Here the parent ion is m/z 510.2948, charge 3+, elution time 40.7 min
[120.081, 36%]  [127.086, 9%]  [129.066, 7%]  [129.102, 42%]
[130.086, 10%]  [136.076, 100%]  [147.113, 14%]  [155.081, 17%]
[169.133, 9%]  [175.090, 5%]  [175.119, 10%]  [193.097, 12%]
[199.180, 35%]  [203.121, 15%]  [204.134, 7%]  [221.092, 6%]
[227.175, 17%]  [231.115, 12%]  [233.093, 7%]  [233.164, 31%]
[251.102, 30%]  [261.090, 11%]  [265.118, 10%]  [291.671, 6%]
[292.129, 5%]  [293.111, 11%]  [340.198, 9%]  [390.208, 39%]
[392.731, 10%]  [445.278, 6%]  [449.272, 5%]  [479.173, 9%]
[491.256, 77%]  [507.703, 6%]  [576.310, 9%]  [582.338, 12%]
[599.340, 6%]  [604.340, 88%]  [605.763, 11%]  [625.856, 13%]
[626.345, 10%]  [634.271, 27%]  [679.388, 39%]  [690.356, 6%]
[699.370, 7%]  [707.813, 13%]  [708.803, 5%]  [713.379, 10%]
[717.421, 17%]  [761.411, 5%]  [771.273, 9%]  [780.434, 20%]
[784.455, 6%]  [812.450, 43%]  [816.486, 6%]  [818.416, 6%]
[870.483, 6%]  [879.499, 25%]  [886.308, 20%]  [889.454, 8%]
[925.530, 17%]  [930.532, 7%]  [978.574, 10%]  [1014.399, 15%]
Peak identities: 175.119 -> y1 +R, 390.208 -> y4 +GAS, 491.256 -> y5 +T, 604.340 -> y6 +I, 717.421 -> y7 +I, 816.486 -> y8 +V, 930.532 -> y9 +N, 227.175 -> b2 +LL, 599.340 -> b5 +EDK, 713.379 -> b6 +N, 812.450 -> b7 +V, 925.530 -> b8 +I, 625.856 -> b12-NH3^2+, 199.180 -> a2, 784.455 -> a7
Best candidate: LLEDKNVIITGASR
How sure: 99%
Modified residues: none
Elemental formula: C66H117N19O22
Calculated monoisotopic mass: 1527.8621 Da
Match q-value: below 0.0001
Order taken from the database: E3-K5, G11-S13
Looks chimeric with: AGYEMVVTPHIGQK (3+, m/z 510.60): 129.066 -> b2, 147.113 -> y1, 292.129 -> b3, 445.278 -> y4, 582.338 -> y5, 679.388 -> y6, 780.434 -> y7, 879.499 -> y8, 978.574 -> y9

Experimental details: Organism(s): Maribacter sp. MAR_2009_72. Sample details: strain: MAR_2009_72 (DSM 29384); material: cells; medium: HaHa_100V with 0.3 g/L casamino acids; treatment: galactose; dose: 2 g/L; time: harvest at OD600 0.25. Digestion enzyme: trypsin. The peptide ions were fragmented by HCD; the mass spectrometer was Q Exactive HF.